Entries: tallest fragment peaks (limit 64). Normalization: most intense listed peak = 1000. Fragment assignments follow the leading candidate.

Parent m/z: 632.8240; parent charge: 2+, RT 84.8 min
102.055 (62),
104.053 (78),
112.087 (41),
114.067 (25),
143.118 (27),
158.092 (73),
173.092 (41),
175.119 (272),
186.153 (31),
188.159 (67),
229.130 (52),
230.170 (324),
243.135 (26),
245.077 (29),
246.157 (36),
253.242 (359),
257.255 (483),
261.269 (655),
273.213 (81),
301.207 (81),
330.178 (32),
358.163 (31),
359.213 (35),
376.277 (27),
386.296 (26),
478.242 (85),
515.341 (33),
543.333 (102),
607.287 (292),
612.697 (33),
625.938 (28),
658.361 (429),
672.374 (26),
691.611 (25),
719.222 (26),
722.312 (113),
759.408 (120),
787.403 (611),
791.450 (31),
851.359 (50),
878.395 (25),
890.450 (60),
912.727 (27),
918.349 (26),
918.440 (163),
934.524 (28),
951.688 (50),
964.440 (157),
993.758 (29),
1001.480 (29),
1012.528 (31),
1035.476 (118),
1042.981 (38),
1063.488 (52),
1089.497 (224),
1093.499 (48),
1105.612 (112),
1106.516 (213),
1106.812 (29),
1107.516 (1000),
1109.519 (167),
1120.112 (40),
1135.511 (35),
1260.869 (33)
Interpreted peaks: y1 175.119, y2 246.157, y4 478.242, y5 607.287, y6 722.312, y7 851.359, y8 964.440, b1 301.207, b3 543.333, b4 658.361, b5 787.403, b6 918.440, y1-NH3 158.092, y2-NH3 229.130, y3-NH3 330.178, b7-H2O 1001.480, a1 273.213, a2 386.296, a3 515.341, a5 759.408, a6 890.450, int LED 358.163, imm. E 102.055, imm. M 104.053, imm. R-NH3 112.087, tag ion 230.170
Best hit: (+229.16)-ALEDEMTAR (prob. 0.99)
PTMs: a TMT 6/10/11-plex tag on the N-terminus
Formula: C49[13C]4H90N13[15N]O19S
Calculated mass: 1263.6332 Da
Matched intensity: 44%
Cleavages seen: 8 of 8
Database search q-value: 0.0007
Neutral mass: 1263.633 Da
Residues whose order the peaks leave open: none

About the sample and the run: Sample: Mytilus galloprovincialis. Protease for the digest: trypsin. The spectra were recorded on LTQ Orbitrap Elite.